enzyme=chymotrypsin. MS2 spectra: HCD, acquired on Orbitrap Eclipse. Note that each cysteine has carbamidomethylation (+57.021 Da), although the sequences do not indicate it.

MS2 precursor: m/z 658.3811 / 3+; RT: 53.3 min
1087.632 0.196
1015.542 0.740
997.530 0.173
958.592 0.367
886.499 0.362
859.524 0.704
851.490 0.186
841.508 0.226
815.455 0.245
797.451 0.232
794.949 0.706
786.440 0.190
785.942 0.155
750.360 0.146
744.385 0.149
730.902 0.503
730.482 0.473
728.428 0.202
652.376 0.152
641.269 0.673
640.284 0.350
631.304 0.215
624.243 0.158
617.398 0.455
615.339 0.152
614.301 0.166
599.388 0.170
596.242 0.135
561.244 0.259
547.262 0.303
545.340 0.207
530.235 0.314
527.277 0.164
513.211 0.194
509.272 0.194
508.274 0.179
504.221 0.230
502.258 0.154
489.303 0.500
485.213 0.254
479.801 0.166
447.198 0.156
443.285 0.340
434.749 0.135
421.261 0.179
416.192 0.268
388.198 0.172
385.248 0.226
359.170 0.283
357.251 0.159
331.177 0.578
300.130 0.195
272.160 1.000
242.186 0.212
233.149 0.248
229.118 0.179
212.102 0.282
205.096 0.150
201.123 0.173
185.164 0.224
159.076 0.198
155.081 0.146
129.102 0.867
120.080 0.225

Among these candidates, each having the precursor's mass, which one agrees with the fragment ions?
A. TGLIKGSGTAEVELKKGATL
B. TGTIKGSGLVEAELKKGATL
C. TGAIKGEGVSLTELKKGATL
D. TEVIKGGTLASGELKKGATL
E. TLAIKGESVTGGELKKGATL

Candidate A. b and y ions with a match: 18 for A, 7 for B, 6 for C, 6 for D and 5 for E.

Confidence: high, 99%
Peak annotations: 159.076: b2 | 201.123: internal-EV-CO | 229.118: internal-EV | 233.149: y2 | 242.186: internal-IK | 272.160: b3 | 357.251: a4 | 385.248: b4 | 421.261: y8-H2O^2 | 434.749: b10-H2O^2 | 479.801: y9^2 | 489.303: y5 | 508.274: b11^2 | 599.388: y6-H2O | 617.398: y6 | 652.376: p-H2O^3 | 730.482: y7 | 730.902: y15^2 | 785.942: y16-H2O^2 | 786.440: y16-NH3^2 | 794.949: y16^2 | 797.451: b9-H2O | 815.455: b9 | 841.508: y8-H2O | 851.490: y17^2 | 859.524: y8 | 886.499: b10 | 958.592: y9 | 997.530: b11-H2O | 1015.542: b11 | 1087.632: y10